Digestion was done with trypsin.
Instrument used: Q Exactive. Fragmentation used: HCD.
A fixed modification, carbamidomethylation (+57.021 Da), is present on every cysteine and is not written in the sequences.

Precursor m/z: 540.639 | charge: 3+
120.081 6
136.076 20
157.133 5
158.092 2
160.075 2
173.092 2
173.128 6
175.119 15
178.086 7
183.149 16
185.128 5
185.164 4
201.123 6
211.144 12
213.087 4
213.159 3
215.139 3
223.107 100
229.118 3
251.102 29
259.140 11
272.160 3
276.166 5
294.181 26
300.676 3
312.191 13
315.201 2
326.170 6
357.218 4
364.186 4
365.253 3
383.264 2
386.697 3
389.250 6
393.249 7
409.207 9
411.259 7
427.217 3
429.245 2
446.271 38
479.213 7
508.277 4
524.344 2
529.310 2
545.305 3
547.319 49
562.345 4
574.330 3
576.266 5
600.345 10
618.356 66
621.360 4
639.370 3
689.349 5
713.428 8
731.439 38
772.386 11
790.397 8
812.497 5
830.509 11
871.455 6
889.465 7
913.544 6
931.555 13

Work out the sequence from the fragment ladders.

The uncharged mass of the precursor at m/z 540.639 (3+) is 1618.895 Da.

y series read C-terminus first; origin at water plus a proton (19.018):
y1 175.119: +156.101 = R
y2 276.166: +101.047 = T
y3 389.250: +113.084 = L/I
y4 446.271: +57.021 = G
y5 547.319: +101.048 = T
y6 618.356: +71.037 = A
y7 731.439: +113.083 = L/I
y8 830.509: +99.070 = V
y9 931.555: +101.046 = T
Remaining mass between the last y ion and MH+: 688.35 = a gap, left open

b-ion series, N-terminus onward, starting at 1.007 (a proton):
b2 251.102: +250.095 = a gap consistent with S + Y
b3 364.186: +113.084 = L/I
b4 479.213: +115.027 = D
b5 576.266: +97.053 = P
b6 689.349: +113.083 = L/I
b7 790.397: +101.048 = T
b8 889.465: +99.068 = V

Combined: [250.095 Da]LDPLTVLATGLTR. These steps give only the mass of each gap. Mass does not tell L from I, so L stands for either.

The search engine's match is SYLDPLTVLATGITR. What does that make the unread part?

SY weighs 250.095, for the gap of 250.095.
Calculated mass 1618.893 Da; observed 1618.895 Da.

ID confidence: near certain
Assignments:
mz,ion
136.076,imm(Y)
157.133,int(LA-CO)
158.092,y1-NH3
173.092,int(AT)
173.128,int(TV-CO)
175.119,y1
183.149,int(PL-CO)
185.128,int(LA)
185.164,int(VL-CO)
201.123,int(TV)
211.144,int(PL)
213.087,int(DP)
213.159,int(VL)
215.139,int(LT)
223.107,a2
229.118,int(LD)
251.102,b2
259.140,y2-NH3
272.160,int(TGI)
276.166,y2
294.181,int(PLT-H2O)
300.676,y6-H2O^2
312.191,int(PLT)
326.170,int(LDP)
357.218,y7-H2O^2
364.186,b3
389.250,y3
411.259,int(PLTV)
427.217,int(DPLT)
429.245,y4-NH3
446.271,y4
479.213,b4
524.344,int(PLTVL)
529.310,y5-H2O
547.319,y5
562.345,y11-H2O^2
576.266,b5
600.345,y6-H2O
618.356,y6
689.349,b6
713.428,y7-H2O
731.439,y7
772.386,b7-H2O
790.397,b7
812.497,y8-H2O
830.509,y8
871.455,b8-H2O
889.465,b8
913.544,y9-H2O
931.555,y9